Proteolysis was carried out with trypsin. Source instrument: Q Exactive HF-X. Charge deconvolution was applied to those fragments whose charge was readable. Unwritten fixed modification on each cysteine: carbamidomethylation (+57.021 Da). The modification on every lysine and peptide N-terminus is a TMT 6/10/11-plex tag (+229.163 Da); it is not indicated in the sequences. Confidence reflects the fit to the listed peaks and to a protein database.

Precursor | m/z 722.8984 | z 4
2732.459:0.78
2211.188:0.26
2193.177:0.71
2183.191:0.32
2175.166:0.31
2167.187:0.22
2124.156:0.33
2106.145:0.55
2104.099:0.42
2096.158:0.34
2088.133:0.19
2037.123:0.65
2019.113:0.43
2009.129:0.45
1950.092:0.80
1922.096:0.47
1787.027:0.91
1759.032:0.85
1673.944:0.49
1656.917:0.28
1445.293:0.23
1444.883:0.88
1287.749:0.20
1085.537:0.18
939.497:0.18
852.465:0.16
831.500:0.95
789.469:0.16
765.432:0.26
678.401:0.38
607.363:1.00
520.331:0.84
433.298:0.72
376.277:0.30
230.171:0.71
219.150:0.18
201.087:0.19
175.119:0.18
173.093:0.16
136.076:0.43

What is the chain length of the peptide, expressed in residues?
It contains 21 residues.

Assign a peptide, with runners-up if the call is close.
KEDLFGRPSQGLYSSSASSGK (prob. 0.99)

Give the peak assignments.
607.36 (y4) | 831.50 (b3) | 1787.03 (b12) | 1759.03 (a12) | 520.33 (y3) | 1950.09 (b13) | 433.30 (y2) | 230.17 (tag ion) | 2193.18 (b16-H2O) | 2037.12 (b14) | 2106.15 (b15-H2O) | 1673.94 (b11) | 1922.10 (a13) | 2009.13 (a14) | 2019.11 (b14-H2O) | 136.08 (Y immonium) | 678.40 (y5) | 2096.16 (a15) | 2124.16 (b15) | 2183.19 (a16) | 376.28 (y1) | 1656.92 (b11-NH3) | 2211.19 (b16) | 765.43 (y6) | 1287.75 (b7-NH3) | 939.50 (y8) | 1085.54 (y9-NH3) | 852.47 (y7)

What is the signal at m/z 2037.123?
The peak at m/z 2037.123 is assigned to b14, which represents the first 14 residues (KEDLFGRPSQGLYS), charge 1+.

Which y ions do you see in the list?
y1, y2, y3, y4, y5, y6, y7 and y8.

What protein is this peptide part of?
E3 ubiquitin-protein ligase UBR5 (UBR5, O95071), residues 2063 to 2083.

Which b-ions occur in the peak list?
b3, b11, b12, b13, b14, b15 and b16.